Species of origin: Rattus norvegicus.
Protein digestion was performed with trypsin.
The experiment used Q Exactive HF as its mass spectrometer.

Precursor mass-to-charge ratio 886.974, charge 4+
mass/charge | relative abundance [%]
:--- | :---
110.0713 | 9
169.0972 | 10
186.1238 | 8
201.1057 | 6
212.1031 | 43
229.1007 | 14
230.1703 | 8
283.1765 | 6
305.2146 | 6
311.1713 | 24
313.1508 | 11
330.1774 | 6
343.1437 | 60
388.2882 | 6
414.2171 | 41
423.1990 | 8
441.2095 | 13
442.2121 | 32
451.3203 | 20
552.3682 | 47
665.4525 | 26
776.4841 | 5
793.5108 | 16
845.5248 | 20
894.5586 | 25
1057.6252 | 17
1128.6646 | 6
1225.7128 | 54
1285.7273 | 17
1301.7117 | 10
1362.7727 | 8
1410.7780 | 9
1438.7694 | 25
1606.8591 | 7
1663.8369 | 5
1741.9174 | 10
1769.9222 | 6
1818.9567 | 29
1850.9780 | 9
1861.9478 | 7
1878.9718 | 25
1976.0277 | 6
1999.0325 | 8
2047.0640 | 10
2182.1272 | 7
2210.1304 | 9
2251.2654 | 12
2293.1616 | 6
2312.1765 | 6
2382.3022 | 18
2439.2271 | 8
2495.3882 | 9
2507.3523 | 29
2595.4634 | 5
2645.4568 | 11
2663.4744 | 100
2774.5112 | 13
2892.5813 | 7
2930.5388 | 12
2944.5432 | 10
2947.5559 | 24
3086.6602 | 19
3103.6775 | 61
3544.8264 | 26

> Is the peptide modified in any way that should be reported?
Yes. To be listed: a TMTpro tag on K13 and a TMTpro tag on K26.

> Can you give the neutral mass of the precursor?
The neutral mass is 3543.867 Da, from (m/z − 1.00728) × 4.

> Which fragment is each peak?
451.32 y1 +K[TMTpro]
552.37 y2 +T
665.45 y3 +I
793.51 y4 +Q
894.56 y5 +T
1057.63 y6 +Y
1128.66 y7 +A
1225.71 y8 +P
1362.77 y9 +H
1818.96 y13
2251.27 y14 +K[TMTpro]
2382.30 y15 +M
2495.39 y16 +I
2663.47 y18 +PA
2892.58 y20 +TQ
3103.68 y22 +PN
229.10 b2 +MP
343.14 b3 +N
442.21 b4 +V
776.48 y4-17
2645.46 y18-18
2774.51 y19-17
3086.66 y22-17
201.11 a2
414.22 a4
169.10 internal-PA
212.10 internal-PN
311.17 internal-PNV
313.15 internal-PNT
441.21 internal-PNTQ
845.52 internal-PAIMK[TMTpro]
110.07 H immonium
305.21 intact tag

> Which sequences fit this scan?
MPNVPNTQPAIMK[TMTpro]PTEEHPAYTQITK[TMTpro]
Reliability: 99%

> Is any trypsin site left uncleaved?
None present.

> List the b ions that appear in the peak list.
b2, b3 and b4.

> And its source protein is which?
Secretory carrier-associated membrane protein 1 (Scamp1, P56603), residues 53 to 78.